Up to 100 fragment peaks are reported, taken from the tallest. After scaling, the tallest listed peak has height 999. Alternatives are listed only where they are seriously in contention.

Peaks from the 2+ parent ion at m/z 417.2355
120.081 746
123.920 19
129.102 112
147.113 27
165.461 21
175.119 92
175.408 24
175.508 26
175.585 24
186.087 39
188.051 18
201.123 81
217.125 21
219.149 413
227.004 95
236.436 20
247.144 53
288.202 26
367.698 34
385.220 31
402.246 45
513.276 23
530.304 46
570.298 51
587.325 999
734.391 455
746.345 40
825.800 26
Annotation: 175.12 (y1), 288.20 (y2), 402.25 (y3), 530.30 (y4), 587.33 (y5), 734.39 (y6), 367.70 (y6^2), 247.14 (b2), 385.22 (y3-17), 513.28 (y4-17), 570.30 (y5-17), 219.15 (a2), 186.09 (int. GQ), 120.08 (imm. F)
Sequence: VFGQNLR - 99%
PTMs: none | Formula: C37H60N12O10 | Theoretical neutral mass: 832.4555 Da | Intensity explained: 85% | Backbone bonds with an ion: 6 of 6 | Organism: Homo sapiens

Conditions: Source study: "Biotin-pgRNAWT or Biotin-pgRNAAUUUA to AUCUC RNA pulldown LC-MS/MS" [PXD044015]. The sample was sourced from Homo sapiens. The study looked for host proteins that bind hepatitis B virus pregenomic RNA (pgRNA) and control its nuclear export. Experimental condition: material: cell lysate; extract: RNA pulldown eluate (biotinylated pgRNA bait). The protease here was trypsin. Measured on Orbitrap Exploris 480 (HCD).